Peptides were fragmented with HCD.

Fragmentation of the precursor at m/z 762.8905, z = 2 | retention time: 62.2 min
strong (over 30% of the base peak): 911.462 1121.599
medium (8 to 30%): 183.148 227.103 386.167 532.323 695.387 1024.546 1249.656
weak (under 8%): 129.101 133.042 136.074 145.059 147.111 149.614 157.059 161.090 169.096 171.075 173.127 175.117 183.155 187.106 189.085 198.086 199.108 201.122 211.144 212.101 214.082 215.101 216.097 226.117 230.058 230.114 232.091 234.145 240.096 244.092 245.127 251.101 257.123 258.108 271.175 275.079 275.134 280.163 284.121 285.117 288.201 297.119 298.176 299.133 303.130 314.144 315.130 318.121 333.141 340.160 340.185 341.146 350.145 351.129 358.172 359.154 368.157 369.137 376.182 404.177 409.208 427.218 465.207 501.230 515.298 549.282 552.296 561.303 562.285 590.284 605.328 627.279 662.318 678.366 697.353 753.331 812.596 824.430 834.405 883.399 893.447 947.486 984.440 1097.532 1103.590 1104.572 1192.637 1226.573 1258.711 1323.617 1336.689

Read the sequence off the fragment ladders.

A neutral mass of 1523.766 Da follows from the precursor at m/z 762.8905 with charge 2+.

The y ladder begins at 19.018 (water plus a proton) and is read from the C-terminus:
y1 175.117: +156.099 = R
y2 288.201: +113.084 = L/I
y4 532.323: +244.122 = a gap consistent with F + P, or L/I + M
y5 695.387: +163.064 = Y
y6 824.430: +129.043 = E
y7 911.462: +87.032 = S
y8 1024.546: +113.084 = L/I
y9 1121.599: +97.053 = P
y10 1192.637: +71.038 = A
y11 1249.656: +57.019 = G
y12 1336.689: +87.033 = S
From the final y ion to the whole peptide (MH+): 188.08 = a gap consistent with S + T

b-ion series, N-terminus onward, starting at 1.007 (a proton):
b2 189.085: +188.078 = a gap consistent with G + M, or S + T
b4 333.141: +144.056 = a gap consistent with G + S
b5 404.177: +71.036 = A
b6 501.230: +97.053 = P

That gives [188.078]SGAPLSEY[244.122]LR; these steps do not settle the rest. Each L may be isoleucine.

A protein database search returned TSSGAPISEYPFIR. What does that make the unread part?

188.078 = TS (calculated 188.080)
244.122 = PF (calculated 244.121)
The whole peptide comes to 1523.762 Da, against 1523.766 measured.

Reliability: 99%
Peaks accounted for: 136.074 is Y immonium, 145.059 is SG internal, 161.090 is a(2), 169.096 is AP internal, 171.075 is b(2)-H2O, 173.127 is IS-CO internal, 175.117 is y(1), 183.148 is PI-CO internal, 189.085 is b(2), 198.086 is SGA-H2O internal, 201.122 is IS internal, 211.144 is PI internal, 214.082 is SSG-H2O internal, 216.097 is SGA internal, 226.117 is GAP internal, 232.091 is SSG internal, 245.127 is PF internal, 258.108 is b(3)-H2O, 271.175 is y(2)-NH3, 280.163 is PIS-H2O internal, 288.201 is y(2), 298.176 is PIS internal, 303.130 is SSGA internal, 315.130 is b(4)-H2O, 333.141 is b(4), 376.182 is a(5), 386.167 is b(5)-H2O, 404.177 is b(5), 427.218 is PISE internal, 501.230 is b(6), 515.298 is y(4)-NH3, 532.323 is y(4), 552.296 is y(9)-H2O^2, 561.303 is y(9)^2, 590.284 is PISEY internal, 678.366 is y(5)-NH3, 695.387 is y(5), 824.430 is y(6), 893.447 is y(7)-H2O, 911.462 is y(7), 1024.546 is y(8), 1103.590 is y(9)-H2O, 1104.572 is y(9)-NH3, 1121.599 is y(9), 1192.637 is y(10), 1249.656 is y(11), 1336.689 is y(12)